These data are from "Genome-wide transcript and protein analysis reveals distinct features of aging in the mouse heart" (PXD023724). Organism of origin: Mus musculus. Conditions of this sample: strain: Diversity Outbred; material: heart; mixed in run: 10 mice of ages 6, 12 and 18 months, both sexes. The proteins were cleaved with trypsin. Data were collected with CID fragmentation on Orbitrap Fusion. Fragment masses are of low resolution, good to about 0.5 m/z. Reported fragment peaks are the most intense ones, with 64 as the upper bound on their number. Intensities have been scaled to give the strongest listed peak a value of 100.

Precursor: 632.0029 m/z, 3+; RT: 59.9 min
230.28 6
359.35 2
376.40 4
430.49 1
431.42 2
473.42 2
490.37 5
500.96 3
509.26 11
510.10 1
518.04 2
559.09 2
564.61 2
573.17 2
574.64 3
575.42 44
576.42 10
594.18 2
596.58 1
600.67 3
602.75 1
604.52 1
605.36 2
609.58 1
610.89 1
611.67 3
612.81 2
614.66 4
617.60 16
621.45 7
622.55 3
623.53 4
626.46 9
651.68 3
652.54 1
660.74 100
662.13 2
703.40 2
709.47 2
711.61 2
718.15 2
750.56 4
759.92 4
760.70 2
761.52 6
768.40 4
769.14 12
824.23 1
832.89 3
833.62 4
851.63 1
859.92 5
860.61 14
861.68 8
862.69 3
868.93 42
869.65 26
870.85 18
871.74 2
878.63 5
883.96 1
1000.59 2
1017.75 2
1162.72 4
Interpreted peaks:
- 376.40: y1
- 490.37: y2
- 621.45: y3
- 750.56: y4
- 878.63: y5
- 518.04: y6++
- 660.74: y8++
- 718.15: y9++
- 575.42: b3
- 761.52: b4
- 860.61: b5
- 509.26: b6++ or y6-H2O++
- 626.46: p-H2O+++
- 576.42: b3 13C
- 622.55: y3 13C
- 861.68: b5 13C
Possible identities:
1. (tmt)-ETDWVRQEMNK(tmt)	99%
Modifications: a TMT 6/10/11-plex tag on the N-terminus and a TMT 6/10/11-plex tag on K11
Chemical formula: C76[13C]8H134N20[15N]2O25S
Calculated monoisotopic mass: 1892.9820 Da
Mass error: +2.6 ppm
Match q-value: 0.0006
Protein match: Apolipoprotein A-I (Apoa1, Q00623)
Protein positions: 101-111
Taxon: Mus musculus